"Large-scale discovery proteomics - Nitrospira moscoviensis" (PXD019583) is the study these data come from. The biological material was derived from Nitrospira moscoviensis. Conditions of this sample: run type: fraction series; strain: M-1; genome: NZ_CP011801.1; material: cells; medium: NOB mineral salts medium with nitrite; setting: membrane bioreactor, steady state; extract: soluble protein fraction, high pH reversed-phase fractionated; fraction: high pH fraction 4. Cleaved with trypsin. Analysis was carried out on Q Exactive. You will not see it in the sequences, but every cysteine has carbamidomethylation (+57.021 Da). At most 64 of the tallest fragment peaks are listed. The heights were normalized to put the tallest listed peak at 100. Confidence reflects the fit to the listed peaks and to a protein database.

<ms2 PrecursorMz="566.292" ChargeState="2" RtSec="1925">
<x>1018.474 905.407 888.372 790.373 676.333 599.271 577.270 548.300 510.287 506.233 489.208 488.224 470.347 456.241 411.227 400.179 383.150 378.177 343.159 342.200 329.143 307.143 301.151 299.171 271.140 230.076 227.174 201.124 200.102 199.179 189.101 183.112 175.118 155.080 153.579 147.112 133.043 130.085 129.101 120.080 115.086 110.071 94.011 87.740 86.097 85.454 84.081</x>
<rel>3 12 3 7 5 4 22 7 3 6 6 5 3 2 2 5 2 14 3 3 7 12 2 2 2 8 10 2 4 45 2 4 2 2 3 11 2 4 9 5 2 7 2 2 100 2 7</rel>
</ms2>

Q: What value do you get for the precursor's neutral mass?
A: 1130.569 Da, i.e. (m/z − 1.00728) × 2.

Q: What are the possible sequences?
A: LLDNVAQACK [99%]

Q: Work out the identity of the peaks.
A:
imm K-NH3	84.081
imm L/I	86.097
y_1-H2O	129.101
y_1-NH3	130.085
imm C(cam)	133.043
y_1	147.112
a_2	199.179
internal AQ	200.102
b_2	227.174
internal DN	230.076
internal AQA	271.140
internal VAQ	299.171
y_2	307.143
internal DNV	329.143
b_3	342.200
internal LDN	343.159
y_3	378.177
internal DNVA	400.179
b_4	456.241
y_4-H2O	488.224
y_4-NH3	489.208
y_4	506.233
y_5	577.270
y_6	676.333
y_7	790.373
y_8-NH3	888.372
y_8	905.407

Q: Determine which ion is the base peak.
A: That's imm L/I at m/z 86.097, in other words the immonium ion of leucine or isoleucine.

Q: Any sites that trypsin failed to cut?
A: No.

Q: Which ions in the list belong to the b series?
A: b2, b3 and b4.